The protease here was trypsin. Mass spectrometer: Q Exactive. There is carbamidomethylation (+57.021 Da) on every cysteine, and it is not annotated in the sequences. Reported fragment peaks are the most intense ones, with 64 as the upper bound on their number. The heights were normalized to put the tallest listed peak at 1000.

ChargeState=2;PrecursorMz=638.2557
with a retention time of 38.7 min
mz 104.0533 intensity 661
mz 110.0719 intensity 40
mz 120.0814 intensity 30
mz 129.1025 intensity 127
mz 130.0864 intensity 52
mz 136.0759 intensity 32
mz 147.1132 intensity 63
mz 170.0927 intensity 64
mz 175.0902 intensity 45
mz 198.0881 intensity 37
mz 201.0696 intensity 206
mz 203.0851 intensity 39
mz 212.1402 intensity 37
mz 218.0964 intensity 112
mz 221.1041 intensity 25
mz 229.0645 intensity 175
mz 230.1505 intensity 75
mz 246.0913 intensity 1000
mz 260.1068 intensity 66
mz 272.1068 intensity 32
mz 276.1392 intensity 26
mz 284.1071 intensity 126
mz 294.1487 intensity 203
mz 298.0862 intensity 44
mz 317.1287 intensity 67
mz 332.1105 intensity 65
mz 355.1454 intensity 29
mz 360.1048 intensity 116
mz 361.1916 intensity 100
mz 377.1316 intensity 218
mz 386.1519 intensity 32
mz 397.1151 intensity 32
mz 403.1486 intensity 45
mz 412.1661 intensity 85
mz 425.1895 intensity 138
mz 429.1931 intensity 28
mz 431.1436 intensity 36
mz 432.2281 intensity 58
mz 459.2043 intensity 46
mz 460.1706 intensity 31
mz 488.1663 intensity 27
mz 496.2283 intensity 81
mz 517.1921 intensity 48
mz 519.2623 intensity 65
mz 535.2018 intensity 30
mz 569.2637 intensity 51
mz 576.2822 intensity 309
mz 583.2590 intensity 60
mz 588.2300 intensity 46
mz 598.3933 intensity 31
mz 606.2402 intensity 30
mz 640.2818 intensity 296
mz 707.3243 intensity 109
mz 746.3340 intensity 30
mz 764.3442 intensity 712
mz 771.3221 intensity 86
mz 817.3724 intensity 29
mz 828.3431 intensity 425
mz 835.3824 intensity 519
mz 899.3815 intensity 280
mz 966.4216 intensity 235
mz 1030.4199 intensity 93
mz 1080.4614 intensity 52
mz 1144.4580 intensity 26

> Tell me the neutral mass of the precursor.
With 1.00728 as the proton mass, (m/z − 1.00728) × 2 = 1274.497 Da.

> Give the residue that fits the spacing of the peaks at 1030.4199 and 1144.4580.
The interval measures 114.0381 and matches asparagine (N), residue mass 114.0429.

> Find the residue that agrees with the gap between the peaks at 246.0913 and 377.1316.
Difference 131.0403, in line with methionine (M) (residue mass 131.0405).

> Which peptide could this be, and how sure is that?
  MNMAGMGSAMM[+15.9949]K, 98%

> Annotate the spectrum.
imm(M) (104.0533) | y1-H2O (129.1025) | y1-NH3 (130.0864) | y1 (147.1132) | internal-MA-CO (175.0902) | internal-MA (203.0851) | a2 (218.0964) | b2-NH3 (229.0645) | y2-CH4SO (230.1505) | b2 (246.0913) | internal-MAG (260.1068) | y2-H2O (276.1392) | y2 (294.1487) | internal-NMA (317.1287) | b3-NH3 (360.1048) | y3-CH4SO (361.1916) | b3 (377.1316) | y3 (425.1895) | b4-NH3 (431.1436) | y4-CH4SO (432.2281) | b5-NH3 (488.1663) | y4 (496.2283) | y5-CH4SO (519.2623) | y6-CH4SO (576.2822) | y5 (583.2590) | y6 (640.2818) | y7-CH4SO (707.3243) | y8-CH4SO (764.3442) | y7 (771.3221) | y8 (828.3431) | y9-CH4SO (835.3824) | y9 (899.3815) | y10-CH4SO (966.4216) | y10 (1030.4199) | y11-CH4SO (1080.4614) | y11 (1144.4580)